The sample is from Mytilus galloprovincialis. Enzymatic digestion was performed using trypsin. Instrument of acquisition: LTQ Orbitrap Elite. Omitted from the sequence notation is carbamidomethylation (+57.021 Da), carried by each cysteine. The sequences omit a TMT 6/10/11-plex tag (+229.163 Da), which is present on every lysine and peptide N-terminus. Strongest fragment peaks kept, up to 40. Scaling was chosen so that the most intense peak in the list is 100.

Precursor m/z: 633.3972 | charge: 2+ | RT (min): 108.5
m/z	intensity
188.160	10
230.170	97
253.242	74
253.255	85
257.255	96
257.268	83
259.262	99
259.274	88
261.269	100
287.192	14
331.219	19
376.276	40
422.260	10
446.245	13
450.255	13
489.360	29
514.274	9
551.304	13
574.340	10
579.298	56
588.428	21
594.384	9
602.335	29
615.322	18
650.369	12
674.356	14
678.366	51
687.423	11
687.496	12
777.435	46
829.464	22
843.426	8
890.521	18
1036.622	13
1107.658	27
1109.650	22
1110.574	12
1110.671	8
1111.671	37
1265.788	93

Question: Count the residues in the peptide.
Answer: Residues: 7.

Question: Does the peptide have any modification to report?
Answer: No modifications to list.

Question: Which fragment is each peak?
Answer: 376.28 y1 | 489.36 y2 | 588.43 y3 | 687.50 y4 | 287.19 b1 | 450.26 b2 | 579.30 b3 | 678.37 b4 | 777.44 b5 | 890.52 b6 | 422.26 a2 | 551.30 a3 | 650.37 a4 | 1265.79 parent | 230.17 cleaved tag

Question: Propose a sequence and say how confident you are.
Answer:
- GYEVVLK (0.99)

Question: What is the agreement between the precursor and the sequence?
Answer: m/z calculated: 633.3971. Resulting error: +0.1 ppm.

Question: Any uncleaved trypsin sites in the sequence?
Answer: Zero.

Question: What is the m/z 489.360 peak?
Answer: The peak at m/z 489.360 is the ion y2, which here means the last 2 residues (LK), charge 1+.